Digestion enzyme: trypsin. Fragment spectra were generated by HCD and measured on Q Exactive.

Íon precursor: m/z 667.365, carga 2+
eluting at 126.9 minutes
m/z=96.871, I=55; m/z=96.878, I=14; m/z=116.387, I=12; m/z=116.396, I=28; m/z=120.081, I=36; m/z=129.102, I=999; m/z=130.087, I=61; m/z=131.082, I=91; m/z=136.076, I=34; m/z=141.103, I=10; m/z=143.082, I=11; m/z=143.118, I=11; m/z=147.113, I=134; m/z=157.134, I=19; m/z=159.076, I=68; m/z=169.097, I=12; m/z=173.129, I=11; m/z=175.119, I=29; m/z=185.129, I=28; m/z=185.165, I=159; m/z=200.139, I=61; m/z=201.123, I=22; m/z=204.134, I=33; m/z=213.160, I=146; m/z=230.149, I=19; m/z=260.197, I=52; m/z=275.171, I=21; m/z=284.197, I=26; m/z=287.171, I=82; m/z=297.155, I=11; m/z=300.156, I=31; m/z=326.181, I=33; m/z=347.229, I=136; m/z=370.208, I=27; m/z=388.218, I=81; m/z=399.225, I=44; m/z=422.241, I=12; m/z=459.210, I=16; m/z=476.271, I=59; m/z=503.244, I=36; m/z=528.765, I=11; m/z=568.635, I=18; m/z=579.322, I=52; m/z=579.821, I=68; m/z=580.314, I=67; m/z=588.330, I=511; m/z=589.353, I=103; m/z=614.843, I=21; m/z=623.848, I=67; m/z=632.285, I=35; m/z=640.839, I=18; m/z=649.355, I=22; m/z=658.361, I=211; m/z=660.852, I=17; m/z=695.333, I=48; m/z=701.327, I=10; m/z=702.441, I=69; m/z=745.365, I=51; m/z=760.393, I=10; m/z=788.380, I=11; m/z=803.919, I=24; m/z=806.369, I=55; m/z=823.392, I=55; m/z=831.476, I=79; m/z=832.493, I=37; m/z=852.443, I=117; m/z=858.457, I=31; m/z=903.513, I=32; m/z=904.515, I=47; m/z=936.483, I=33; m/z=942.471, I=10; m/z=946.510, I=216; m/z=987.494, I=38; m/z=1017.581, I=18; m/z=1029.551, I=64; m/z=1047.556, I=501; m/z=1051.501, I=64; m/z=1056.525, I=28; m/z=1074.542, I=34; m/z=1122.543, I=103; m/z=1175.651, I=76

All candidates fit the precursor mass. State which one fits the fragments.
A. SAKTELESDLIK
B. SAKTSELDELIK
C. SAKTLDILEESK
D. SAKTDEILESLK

Chosen: D (SAKTDEILESLK). A count of matched b and y ions gives 11 for A, 11 for B, 9 for C and 20 for D.

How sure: 0.99
Annotated peaks: 129.102: y1-H2O, 588.330: y10++, 1047.556: y9, 946.510: y8, 658.361: precursor-H2O++, 347.229: y3, 147.113: y1, 589.353: y5, 131.082: a2, 287.171: b3, 388.218: b4, 831.476: y7, 1175.651: y10, 702.441: y6, 579.821: y10-NH3++, 159.076: b2, 623.848: y11++, 1029.551: y9-H2O, 200.139: internal-AK, 130.087: y1-NH3, 476.271: y4, 579.322: y10-H2O++, 260.197: y2, 745.365: b7, 987.494: b9, 503.244: b5, 632.285: b6, 858.457: b8, 1056.525: b10-H2O, 370.208: b4-H2O, 201.123: internal-SL, 614.843: y11-H2O++, 230.149: internal-KT, 459.210: internal-TDEI, 528.765: b10-H2O++, 173.129: internal-SL-CO